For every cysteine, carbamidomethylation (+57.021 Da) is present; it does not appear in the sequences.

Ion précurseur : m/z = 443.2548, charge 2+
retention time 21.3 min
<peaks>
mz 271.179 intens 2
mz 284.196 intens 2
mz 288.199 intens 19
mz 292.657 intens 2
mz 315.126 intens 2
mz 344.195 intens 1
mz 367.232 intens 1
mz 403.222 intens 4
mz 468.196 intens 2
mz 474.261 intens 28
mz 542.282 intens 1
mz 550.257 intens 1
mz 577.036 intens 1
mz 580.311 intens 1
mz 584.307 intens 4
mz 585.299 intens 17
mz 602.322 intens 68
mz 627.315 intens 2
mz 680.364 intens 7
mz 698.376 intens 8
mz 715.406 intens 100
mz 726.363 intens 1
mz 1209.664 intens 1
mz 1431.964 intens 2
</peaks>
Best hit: GILQADIR
Match probability: 99%
Alternatives: nothing close
Modified residues: none
Chemical formula: C38H68N12O12
Precursor mass error: -14.6 ppm
Matched intensity: 93%
Cleavages seen: 5 of 7
Measured neutral mass: 884.495 Da
Identified fragments: y2 +IR (288.199), y3 +D (403.222), y4 +A (474.261), y5 +Q (602.322), y6 +L (715.406), b3 +GIL (284.196), y2-NH3 (271.179), y5-H2O (584.307), y5-NH3 (585.299), y5-H2O²⁺ (292.657), y6-NH3 (698.376), b6-H2O (580.311), QAD internal (315.126)

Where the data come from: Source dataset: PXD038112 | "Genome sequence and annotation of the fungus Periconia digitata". The material is from Periconia digitata. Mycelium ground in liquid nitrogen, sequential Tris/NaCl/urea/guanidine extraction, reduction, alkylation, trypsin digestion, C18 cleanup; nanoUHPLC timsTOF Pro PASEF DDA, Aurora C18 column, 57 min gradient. Sample details: strain: Y3 (CNCM I-4278); material: mycelium. Proteins were subjected to digestion with trypsin. Data were collected on timsTOF Pro.